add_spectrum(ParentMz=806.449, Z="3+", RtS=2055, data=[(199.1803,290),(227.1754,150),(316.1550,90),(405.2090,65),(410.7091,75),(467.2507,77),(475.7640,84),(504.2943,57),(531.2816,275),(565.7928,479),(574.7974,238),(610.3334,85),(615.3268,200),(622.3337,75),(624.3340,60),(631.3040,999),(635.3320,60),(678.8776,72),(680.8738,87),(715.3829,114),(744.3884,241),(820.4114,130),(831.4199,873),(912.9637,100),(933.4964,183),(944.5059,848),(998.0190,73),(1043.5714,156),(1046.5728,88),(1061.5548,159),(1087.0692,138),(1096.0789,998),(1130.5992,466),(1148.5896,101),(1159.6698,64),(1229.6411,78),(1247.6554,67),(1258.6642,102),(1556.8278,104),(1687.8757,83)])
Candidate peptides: {"ILPVGIHMGQLQSVLSLPETER": 0.99}
Intensity explained: 70%
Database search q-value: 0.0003
Neutral mass: 2416.325 Da
Fragment matches:
m/z 199.1803: a(2)
m/z 227.1754: b(2)
m/z 316.1550: y(5) 2+
m/z 405.2090: y(3)
m/z 504.2943: internal PVGIH
m/z 631.3040: y(5)
m/z 635.3320: internal PVGIHM
m/z 678.8776: b(13)-H2O 2+
m/z 744.3884: y(6)
m/z 831.4199: y(7)
m/z 912.9637: y(16) 2+
m/z 944.5059: y(8)
m/z 998.0190: y(18) 2+
m/z 1043.5714: y(9)
m/z 1046.5728: b(10)
m/z 1087.0692: y(20)-H2O 2+
m/z 1096.0789: y(20) 2+
m/z 1130.5992: y(10)
m/z 1159.6698: b(11)
m/z 1258.6642: y(11)
m/z 1556.8278: y(14)
m/z 1687.8757: y(15)

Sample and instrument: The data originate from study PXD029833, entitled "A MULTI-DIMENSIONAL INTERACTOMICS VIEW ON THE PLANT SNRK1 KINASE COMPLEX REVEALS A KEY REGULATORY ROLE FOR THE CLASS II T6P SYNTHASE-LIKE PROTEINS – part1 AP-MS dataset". The analysed material came from Arabidopsis thaliana. Digestion protease: trypsin.